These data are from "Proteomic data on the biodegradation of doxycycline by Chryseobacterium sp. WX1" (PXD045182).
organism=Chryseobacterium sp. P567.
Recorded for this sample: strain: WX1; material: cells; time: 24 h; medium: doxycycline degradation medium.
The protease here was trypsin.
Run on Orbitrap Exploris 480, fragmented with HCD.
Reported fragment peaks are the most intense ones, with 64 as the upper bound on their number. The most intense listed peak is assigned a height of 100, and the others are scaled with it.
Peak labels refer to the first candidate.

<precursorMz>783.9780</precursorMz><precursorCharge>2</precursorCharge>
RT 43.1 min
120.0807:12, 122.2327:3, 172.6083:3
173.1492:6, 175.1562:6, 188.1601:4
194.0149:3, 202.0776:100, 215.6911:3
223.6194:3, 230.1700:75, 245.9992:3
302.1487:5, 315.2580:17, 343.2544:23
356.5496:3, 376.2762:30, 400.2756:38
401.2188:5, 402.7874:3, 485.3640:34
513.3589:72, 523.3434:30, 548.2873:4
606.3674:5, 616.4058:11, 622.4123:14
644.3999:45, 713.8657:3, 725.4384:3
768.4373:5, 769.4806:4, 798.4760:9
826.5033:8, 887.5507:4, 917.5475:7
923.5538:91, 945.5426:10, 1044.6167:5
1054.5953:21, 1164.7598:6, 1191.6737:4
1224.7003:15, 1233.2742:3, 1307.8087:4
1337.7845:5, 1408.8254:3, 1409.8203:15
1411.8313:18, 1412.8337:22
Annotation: 376.28 y1 +K(+229.16), 523.34 y2 +F, 622.41 y3 +V, 769.48 y4 +F, 826.50 y5 +G, 923.55 y6 +P, 1054.60 y7 +M, 1224.70 y9 +GI, 343.25 b1 +(+229.16)-I, 400.28 b2 +G, 513.36 b3 +I, 644.40 b4 +M, 798.48 b6 +PG, 945.54 b7 +F, 1044.62 b8 +V, 1191.67 b9 +F, 315.26 a1, 485.36 a3, 616.41 a4, 917.55 a7, 302.15 PGF internal, 401.22 PGFV internal, 548.29 PGFVF internal, 120.08 imm F, 230.17 intact tag
Peptide call: (+229.16)-IGIMPGFVFK(+229.16)
How sure: 0.99
Mods: a TMT 6/10/11-plex tag on the N-terminus and a TMT 6/10/11-plex tag on K10 | Formula: C71[13C]8H125N13[15N]2O15S | Precursor mass error: +0.3 ppm | Backbone bonds with an ion: 9 of 9 | Order not shown by the fragments: none